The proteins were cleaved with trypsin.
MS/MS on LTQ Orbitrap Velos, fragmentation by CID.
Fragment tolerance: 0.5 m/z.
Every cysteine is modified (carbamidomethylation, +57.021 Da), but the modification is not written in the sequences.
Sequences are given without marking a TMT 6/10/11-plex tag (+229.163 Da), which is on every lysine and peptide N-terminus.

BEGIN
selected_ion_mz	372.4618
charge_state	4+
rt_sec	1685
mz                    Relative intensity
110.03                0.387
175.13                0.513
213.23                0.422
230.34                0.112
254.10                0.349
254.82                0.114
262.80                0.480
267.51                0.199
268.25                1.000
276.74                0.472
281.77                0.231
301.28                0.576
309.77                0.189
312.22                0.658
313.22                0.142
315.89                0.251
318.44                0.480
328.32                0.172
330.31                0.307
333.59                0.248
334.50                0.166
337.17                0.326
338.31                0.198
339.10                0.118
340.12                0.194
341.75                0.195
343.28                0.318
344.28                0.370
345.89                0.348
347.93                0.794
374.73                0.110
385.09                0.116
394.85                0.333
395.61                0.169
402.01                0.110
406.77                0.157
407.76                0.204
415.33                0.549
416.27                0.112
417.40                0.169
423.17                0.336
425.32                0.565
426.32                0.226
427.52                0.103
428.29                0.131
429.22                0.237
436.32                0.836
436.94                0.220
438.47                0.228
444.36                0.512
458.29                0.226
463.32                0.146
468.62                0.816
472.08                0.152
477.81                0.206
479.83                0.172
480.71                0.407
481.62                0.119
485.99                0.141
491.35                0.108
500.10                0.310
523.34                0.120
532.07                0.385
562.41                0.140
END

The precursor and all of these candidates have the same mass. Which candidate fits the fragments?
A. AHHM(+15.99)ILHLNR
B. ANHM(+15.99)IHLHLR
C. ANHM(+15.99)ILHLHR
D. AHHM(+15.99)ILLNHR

Option C.

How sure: firm, 99%
Fragment ions: 110.03 = imm. H | 175.13 = y(1) | 276.74 = b(3)^2 | 301.28 = b(1) | 312.22 = y(2) | 394.85 = y(6)^2 | 406.77 = b(5)^2 | 415.33 = b(2) | 416.27 = b(2) isotope | 425.32 = y(3) | 426.32 = y(3) isotope | 463.32 = b(6)^2 | 468.62 = y(7)^2 | 532.07 = b(7)^2 | 562.41 = y(4)